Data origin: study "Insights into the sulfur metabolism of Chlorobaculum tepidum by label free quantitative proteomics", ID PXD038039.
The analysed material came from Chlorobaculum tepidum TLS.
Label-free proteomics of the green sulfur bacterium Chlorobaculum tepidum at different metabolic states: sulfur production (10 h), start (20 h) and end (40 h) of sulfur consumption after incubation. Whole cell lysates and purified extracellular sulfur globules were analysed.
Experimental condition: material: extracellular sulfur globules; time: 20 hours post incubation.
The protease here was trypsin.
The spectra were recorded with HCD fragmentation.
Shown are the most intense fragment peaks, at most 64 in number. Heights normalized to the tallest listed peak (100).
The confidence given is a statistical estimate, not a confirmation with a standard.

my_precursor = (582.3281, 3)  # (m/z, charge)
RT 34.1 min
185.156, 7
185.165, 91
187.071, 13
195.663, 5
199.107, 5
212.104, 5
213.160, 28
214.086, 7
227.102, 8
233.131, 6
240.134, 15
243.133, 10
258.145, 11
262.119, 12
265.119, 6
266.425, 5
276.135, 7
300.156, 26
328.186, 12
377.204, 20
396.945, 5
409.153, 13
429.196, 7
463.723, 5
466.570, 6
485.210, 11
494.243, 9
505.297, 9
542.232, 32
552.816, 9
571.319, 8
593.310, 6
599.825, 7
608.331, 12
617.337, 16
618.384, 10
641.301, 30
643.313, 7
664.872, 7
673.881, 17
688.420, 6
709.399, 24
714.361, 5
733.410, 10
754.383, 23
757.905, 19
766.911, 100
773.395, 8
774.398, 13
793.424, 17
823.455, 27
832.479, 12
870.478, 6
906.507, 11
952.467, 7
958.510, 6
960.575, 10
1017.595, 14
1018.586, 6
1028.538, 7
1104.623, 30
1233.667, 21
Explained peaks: 377.204: y3 +TEK, 505.297: y4 +K, 618.384: y5 +L, 733.410: y6 +D, 832.479: y7 +V, 960.575: y8 +K, 1017.595: y9 +G, 1104.623: y10 +S, 552.816: y10^2, 1233.667: y11 +E, 617.337: y11^2, 673.881: y12^2 +I, 709.399: y13^2 +A, 766.911: y14^2 +D, 823.455: y15^2 +L, 213.160: b2 +VL, 328.186: b3 +D, 258.145: y2-H2O, 608.331: y11-H2O^2, 664.872: y12-H2O^2, 757.905: y14-H2O^2, 185.165: a2, 187.071: internal DA, 243.133: internal IE, 300.156: internal LDA, 429.196: internal DAIE
Putative peptide: VLDAIESGKVDLKTEK 0.99
Calculated mass: 1743.9618 Da | Error: +0.4 ppm | Share of listed intensity explained: 62% | Bonds covered: 13 of 15 | Protein: Glutamine synthetase (glnA, Q8KCK4) | Position in protein: 407-422 | Species: Chlorobaculum tepidum